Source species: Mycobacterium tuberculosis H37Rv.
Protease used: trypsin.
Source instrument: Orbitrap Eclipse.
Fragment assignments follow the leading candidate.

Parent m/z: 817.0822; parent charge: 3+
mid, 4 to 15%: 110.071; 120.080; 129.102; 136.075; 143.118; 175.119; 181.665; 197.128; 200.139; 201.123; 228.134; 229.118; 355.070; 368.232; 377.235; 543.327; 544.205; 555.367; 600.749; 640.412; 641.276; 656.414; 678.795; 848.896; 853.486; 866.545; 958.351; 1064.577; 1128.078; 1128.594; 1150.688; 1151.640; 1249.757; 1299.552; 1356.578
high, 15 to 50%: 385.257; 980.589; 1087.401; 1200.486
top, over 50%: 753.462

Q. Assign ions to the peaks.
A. 110.07 imm H | 175.12 y1 | 200.14 int(LN-CO) | 201.12 int(LD-CO) | 228.13 int(LN) | 229.12 int(LD) | 368.23 y3-NH3 | 377.24 y7^2+ | 385.26 y3 | 544.21 b9^2+ | 555.37 y5 | 600.75 b10^2+ | 641.28 b5 | 656.41 y6 | 678.80 b12^2+ | 753.46 y7 | 848.90 b15^2+ | 866.55 y8 | 958.35 b8 | 980.59 y9 | 1087.40 b9 | 1150.69 y11 | 1200.49 b10 | 1249.76 y12 | 1299.55 b11 | 1356.58 b12

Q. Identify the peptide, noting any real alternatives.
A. HLDQM[Oxidation]SDDEIVGLNIPTGIPLR
Match probability: 99%
Alternatives: none in contention